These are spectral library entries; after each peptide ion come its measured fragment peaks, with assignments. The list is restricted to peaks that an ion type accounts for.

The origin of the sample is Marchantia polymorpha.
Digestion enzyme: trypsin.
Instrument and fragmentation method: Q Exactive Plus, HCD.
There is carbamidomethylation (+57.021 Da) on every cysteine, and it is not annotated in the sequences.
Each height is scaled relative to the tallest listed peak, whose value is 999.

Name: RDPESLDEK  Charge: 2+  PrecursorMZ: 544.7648
101.107 25 imm K
102.055 107 imm E
112.087 26 imm R-NH3
129.102 411 y1-H2O
130.086 223 y1-NH3
147.112 427 y1
201.122 20 internal SL
213.086 30 internal DP
229.116 23 internal LD
245.074 29 internal DE
255.106 40 b2-NH3
258.144 474 y2-H2O
272.135 307 b2
276.155 410 y2
340.669 24 b6-H2O++
369.185 40 b3
391.181 74 y3
470.232 20 a4
498.227 94 b4
535.758 78 p-H2O++
542.241 24 internal PESLD
585.260 124 b5
670.348 78 a6
680.332 17 b6-H2O
698.344 110 b6
796.345 71 b7-NH3
813.372 999 b7
817.394 109 y7
914.415 85 y8-H2O
925.380 19 b8-NH3
942.414 211 b8
Estimated confidence: almost certain